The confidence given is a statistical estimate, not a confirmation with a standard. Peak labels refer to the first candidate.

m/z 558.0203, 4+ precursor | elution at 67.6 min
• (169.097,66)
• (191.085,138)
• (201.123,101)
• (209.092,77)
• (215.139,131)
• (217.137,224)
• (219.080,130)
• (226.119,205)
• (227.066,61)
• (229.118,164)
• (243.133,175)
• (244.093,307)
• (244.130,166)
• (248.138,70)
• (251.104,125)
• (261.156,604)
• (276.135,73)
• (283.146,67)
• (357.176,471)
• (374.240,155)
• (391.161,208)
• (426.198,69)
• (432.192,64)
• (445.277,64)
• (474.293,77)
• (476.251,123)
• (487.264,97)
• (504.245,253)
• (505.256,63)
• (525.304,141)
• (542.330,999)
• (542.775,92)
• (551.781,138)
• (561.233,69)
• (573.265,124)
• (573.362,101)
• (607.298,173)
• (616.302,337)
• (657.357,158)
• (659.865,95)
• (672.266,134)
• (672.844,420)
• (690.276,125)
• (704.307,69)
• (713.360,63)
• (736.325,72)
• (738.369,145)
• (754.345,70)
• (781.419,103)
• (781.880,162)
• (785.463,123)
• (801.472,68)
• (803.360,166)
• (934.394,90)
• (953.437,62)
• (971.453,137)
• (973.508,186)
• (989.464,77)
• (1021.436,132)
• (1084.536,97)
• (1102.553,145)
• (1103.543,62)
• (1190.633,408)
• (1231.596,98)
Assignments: y2 +NK = 261.156 | y3 +I = 374.240 | y4 +A = 445.277 | y5 +P = 542.330 | y6 +D = 657.357 | y9 +GMK = 973.508 | y9++ = 487.264 | y10 +E = 1102.553 | y10++ = 551.781 | y11 +E = 1231.596 | y11++ = 616.302 | y12++ +I = 672.844 | y13++ +M = 738.369 | y14++ +S = 781.880 | b2 +ID = 229.118 | b3 +Q = 357.176 | b4 +F = 504.245 | b6 +YS = 754.345 | y2-NH3 = 244.130 | y5-NH3 = 525.304 | y10-H2O = 1084.536 | y10-H2O++ = 542.775 | y11-H2O++ = 607.298 | b6-H2O = 736.325 | a2 = 201.123 | a4 = 476.251 | internal-PA = 169.097 | internal-SM-CO = 191.085 | internal-IE-CO = 215.139 | internal-SM = 219.080 | internal-IE = 243.133 | internal-DQ = 244.093 | internal-QF-CO = 248.138 | internal-YS = 251.104 | internal-QF = 276.135 | internal-DQF = 391.161 | internal-GMKD = 432.192
Proposed peptides:
1) IDQFYSMIEEGMKDPAINK [99%]
Matched intensity: 70%; Cleavages seen: 14 of 18; From protein: Chemotaxis protein MotB (SAMN05192540_2766, A0A1H4R5U2); Order not shown by the fragments: I1-D2, G11-K13, N18-K19

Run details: The sample was sourced from Maribacter sp. MAR_2009_72. Recorded for this sample: strain: MAR_2009_72 (DSM 29384); material: cells; medium: HaHa_100V with 0.3 g/L casamino acids; treatment: galactose; dose: 2 g/L; time: harvest at OD600 0.25. Enzyme: trypsin. Fragmentation by HCD; spectra measured on Q Exactive HF.